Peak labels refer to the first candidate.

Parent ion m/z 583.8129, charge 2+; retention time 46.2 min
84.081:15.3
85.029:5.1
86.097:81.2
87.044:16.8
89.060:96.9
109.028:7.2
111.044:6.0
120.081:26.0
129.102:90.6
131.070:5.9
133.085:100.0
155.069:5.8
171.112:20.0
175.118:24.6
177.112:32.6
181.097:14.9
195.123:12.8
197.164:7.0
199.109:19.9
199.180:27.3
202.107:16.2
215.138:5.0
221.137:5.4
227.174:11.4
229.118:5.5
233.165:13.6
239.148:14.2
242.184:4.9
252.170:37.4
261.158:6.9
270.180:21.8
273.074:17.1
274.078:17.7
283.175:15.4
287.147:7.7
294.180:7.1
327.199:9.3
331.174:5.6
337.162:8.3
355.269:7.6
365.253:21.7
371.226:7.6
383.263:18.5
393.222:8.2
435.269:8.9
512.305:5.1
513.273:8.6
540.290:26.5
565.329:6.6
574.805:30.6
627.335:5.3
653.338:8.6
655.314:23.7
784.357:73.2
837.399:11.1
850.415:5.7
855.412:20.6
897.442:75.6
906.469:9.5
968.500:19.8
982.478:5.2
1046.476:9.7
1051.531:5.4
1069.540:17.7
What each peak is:
175.118: y1 +R
393.222: y3 +FA
540.290: y4 +F
655.314: y5 +D
784.357: y6 +E
897.442: y7 +L
513.273: y8(2+) +K
270.180: b2 +(fo)-LK
383.263: b3 +L
512.305: b4 +E
627.335: b5 +D
252.170: b2-H2O
365.253: b3-H2O
242.184: a2
355.269: a3
574.805: precursor-H2O(2+)
371.226: int KLE
84.081: Imm-K-NH3
86.097: Imm-L/I
120.081: Imm-F
Leading candidate: (fo)-LKLEDFFAR
Match confidence: 85%
Modifications: formylation on the N-terminus | Molecular formula: C55H83N13O15 | Calculated mass: 1165.6132 Da | Precursor mass error: -1.6 ppm | Share of listed intensity explained: 41% | Bond coverage: 7 of 8 | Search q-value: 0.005 | Protein match: Glucose-6-phosphate 1-dehydrogenase (G6PD, P11413) | Position in protein: 96-104 | Stretches of unproven order: F7-A8

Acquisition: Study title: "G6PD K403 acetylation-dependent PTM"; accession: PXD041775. The sample under study is from Homo sapiens. Recorded for this sample: strain: HEK293T; material: immunoprecipitated Flag-tagged G6PD (gel band); extract: anti-Flag immunoprecipitation, in-gel tryptic digest. Protease for the digest: trypsin. Acquired on Q Exactive with HCD.